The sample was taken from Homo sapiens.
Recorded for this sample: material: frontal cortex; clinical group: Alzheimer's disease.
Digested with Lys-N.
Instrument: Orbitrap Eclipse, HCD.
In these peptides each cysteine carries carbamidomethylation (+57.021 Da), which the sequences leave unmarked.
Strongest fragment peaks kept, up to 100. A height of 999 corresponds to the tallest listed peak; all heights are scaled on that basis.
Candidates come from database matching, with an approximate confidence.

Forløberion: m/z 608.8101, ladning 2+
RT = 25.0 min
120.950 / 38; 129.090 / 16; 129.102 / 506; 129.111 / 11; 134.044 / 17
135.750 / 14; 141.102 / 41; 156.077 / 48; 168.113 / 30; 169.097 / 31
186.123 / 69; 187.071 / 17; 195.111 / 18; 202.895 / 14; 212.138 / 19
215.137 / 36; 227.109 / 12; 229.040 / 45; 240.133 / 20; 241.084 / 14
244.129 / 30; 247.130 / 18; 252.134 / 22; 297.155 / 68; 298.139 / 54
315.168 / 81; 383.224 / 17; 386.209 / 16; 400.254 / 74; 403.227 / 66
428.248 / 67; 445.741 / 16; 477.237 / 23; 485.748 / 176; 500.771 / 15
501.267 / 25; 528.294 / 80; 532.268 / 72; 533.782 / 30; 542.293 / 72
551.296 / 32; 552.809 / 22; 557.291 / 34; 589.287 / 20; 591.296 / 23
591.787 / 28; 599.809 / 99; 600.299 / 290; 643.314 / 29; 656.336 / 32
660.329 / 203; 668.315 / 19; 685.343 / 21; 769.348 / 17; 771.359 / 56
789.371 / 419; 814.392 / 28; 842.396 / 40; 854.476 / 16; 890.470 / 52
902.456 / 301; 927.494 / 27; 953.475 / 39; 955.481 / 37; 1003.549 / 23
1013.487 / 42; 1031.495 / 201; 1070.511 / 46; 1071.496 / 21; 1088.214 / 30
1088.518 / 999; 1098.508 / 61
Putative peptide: KGEIEQERID
Estimated probability: 60%
Next best: KGEIEQERLD, probability 35%
Leucine and isoleucine cannot be told apart here.
Peak assignments (top candidate): 129.11: immonium R, 134.04: y1+, 168.11: b2-H2O+, 169.10: b2-NH3+, 186.12: b2+, 187.07: GE internal, 247.13: y2+, 297.16: b3-H2O+, 298.14: b3-NH3+, 315.17: b3+, 400.25: a4+, 403.23: y3+, 428.25: b4+, 477.24: b8-NH3++, 485.75: b8++, 532.27: y4+, 533.78: b9-NH3++, 542.29: b9++, 557.29: b5+, 599.81: p-H2O++, 600.30: p-NH3++, 660.33: y5+, 668.32: b6-NH3+, 685.34: b6+, 771.36: y6-H2O+, 789.37: y6+, 814.39: b7+, 902.46: y7+, 953.48: b8-NH3+, 1013.49: y8-H2O+, 1031.50: y8+, 1070.51: y9-H2O+, 1071.50: y9-NH3+, 1088.52: y9+